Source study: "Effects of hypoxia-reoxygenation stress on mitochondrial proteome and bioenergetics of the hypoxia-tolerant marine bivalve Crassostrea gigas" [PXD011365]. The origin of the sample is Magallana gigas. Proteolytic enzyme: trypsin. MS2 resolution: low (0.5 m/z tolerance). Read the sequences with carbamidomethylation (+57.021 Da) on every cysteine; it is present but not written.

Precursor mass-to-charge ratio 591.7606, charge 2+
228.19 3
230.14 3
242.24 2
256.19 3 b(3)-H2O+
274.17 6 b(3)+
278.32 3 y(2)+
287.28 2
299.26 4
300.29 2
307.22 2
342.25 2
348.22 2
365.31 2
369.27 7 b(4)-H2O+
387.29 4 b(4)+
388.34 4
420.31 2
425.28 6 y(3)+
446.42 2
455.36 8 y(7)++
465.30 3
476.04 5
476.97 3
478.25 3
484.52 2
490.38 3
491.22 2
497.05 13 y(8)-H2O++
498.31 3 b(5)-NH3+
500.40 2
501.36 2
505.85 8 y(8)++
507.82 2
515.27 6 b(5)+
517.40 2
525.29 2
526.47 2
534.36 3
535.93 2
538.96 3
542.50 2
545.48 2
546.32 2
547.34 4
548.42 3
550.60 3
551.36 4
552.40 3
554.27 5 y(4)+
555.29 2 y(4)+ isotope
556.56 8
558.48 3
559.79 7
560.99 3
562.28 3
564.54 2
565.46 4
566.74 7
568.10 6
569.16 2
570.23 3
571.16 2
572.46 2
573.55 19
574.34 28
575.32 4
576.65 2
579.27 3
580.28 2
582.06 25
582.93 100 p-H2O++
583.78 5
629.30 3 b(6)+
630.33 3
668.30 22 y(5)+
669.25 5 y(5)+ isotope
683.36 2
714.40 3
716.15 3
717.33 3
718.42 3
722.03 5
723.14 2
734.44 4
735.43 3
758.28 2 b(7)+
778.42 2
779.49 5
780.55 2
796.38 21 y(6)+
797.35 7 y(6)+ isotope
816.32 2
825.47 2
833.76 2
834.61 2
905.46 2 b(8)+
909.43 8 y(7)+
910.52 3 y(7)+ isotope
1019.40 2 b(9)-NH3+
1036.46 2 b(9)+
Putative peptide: DGTLQNEM(ox)MK
Certainty: very likely, 90%
Runners-up: DGTLQNEMM(ox)K [long shot, 5%]
The doubt is over which residue is modified.
Modifications: oxidation on M8
Elemental formula: C46H79N13O19S2
Calculated monoisotopic mass: 1181.5057 Da
Error: +0.8 ppm
Backbone bonds with an ion: 8 of 9
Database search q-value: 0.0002
Source protein: Alpha-actinin, sarcomeric (CGI_10003110, K1RH58)
Stretches of unproven order: D1-G2